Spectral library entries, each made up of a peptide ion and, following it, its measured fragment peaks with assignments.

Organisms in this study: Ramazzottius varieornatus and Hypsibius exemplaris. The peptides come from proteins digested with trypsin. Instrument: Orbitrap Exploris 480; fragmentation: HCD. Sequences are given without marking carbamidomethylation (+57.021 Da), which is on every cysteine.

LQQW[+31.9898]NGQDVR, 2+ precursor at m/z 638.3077
(147.192 6);
(175.119 20) "y1";
(202.051 6);
(225.124 22) "b2-NH3";
(241.411 6);
(242.151 38) "b2";
(257.126 9) "int QQ";
(274.187 77) "y2";
(389.217 13) "y3";
(420.820 7);
(549.268 7);
(572.761 24) "y9-H2O++";
(572.867 8);
(574.297 19) "y5";
(688.339 18) "y6";
(889.372 14) "y7-NH3";
(906.414 34) "y7";
(1017.443 28) "y8-NH3";
(1034.468 100) "y8";
(1145.494 18) "y9-NH3";
(1162.532 7) "y9"
Confidence: strong, 90%

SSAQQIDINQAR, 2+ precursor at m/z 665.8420
(168.524 15);
(175.072 14) "b2";
(200.102 31) "int AQ";
(200.315 15);
(228.097 31) "b3-H2O";
(239.628 13);
(246.108 20) "b3";
(255.935 13);
(330.811 14);
(338.186 17);
(343.346 12);
(365.195 13);
(374.167 17) "b4";
(488.259 35) "y4";
(534.286 15) "y9-H2O++";
(534.784 22);
(537.279 15);
(567.281 15);
(601.344 37) "y5";
(648.308 17);
(716.369 100) "y6";
(829.452 92) "y7";
(940.487 16) "y8-NH3";
(957.527 64);
(1004.493 14);
(1333.804 14)
Confidence: very strong, 99%

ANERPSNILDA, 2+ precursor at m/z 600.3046
(141.066 4);
(159.076 5);
(169.060 4) "b2-NH3";
(170.045 8);
(185.165 7);
(186.088 6) "b2";
(187.072 12) "y2-H2O";
(201.123 8) "int LD-CO";
(205.082 39) "y2";
(213.161 4);
(229.119 17) "int LD";
(318.167 6) "y3";
(351.721 3);
(367.666 6);
(376.178 6) "b7-H2O++";
(385.184 10) "b7++";
(410.703 4);
(419.214 8);
(427.728 32);
(433.215 4) "b8-NH3++";
(441.727 22) "b8++";
(471.233 8) "b4";
(475.758 3);
(510.762 3);
(522.845 3);
(655.325 5) "b6";
(741.361 5) "a7";
(752.344 5);
(769.178 4);
(769.359 100) "b7";
(854.447 52) "a8";
(854.643 4);
(865.417 5) "b8-NH3";
(882.259 2);
(882.442 100) "b8";
(882.664 4);
(925.477 5);
(967.533 18) "a9";
(968.515 8);
(980.481 3);
(986.481 4);
(995.523 35) "b9";
(1039.522 3);
(1110.559 5) "b10"
Confidence: very strong, 99%